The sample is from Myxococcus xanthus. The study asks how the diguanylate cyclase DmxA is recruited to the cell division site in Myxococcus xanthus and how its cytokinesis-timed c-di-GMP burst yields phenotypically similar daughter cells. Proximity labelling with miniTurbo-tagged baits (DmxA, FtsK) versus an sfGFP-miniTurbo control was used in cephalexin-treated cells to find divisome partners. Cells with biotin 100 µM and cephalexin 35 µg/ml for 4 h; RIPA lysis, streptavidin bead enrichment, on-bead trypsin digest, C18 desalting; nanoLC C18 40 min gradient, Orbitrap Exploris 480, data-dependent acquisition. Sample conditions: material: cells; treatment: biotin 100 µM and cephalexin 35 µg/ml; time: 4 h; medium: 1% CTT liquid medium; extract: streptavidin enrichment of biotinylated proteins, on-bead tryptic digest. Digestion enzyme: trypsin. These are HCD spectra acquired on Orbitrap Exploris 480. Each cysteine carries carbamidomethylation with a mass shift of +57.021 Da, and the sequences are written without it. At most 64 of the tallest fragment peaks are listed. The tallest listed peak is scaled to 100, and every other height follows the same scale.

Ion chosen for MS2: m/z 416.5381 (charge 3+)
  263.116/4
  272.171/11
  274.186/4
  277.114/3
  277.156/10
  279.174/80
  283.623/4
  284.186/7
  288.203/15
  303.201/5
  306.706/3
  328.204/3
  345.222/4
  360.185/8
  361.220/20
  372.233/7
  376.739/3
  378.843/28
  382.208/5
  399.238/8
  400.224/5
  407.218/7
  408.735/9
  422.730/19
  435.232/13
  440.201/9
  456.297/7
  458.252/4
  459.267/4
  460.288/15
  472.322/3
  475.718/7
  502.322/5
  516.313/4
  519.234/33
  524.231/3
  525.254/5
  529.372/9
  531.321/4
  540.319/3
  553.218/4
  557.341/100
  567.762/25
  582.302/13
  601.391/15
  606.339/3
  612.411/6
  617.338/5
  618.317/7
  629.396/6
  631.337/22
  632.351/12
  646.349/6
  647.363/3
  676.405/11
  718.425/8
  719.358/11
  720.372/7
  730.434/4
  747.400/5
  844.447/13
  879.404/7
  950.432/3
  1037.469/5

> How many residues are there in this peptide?
Residues: 10.

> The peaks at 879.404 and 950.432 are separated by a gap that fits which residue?
The separation is 71.028, consistent with alanine (A) at residue mass 71.037.

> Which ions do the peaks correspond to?
m/z 272.17: y_2+
m/z 360.19: y_5++
m/z 378.84: y_9+++
m/z 435.23: y_3+
m/z 440.20: y_6++
m/z 475.72: y_7++
m/z 519.23: y_8++
m/z 553.22: int PSACH
m/z 567.76: y_9++
m/z 582.30: y_4+
m/z 719.36: y_5+
m/z 879.40: y_6+
m/z 950.43: y_7+
m/z 1037.47: y_8+

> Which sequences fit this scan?
LPSACHFYPR
Reliability: 0.99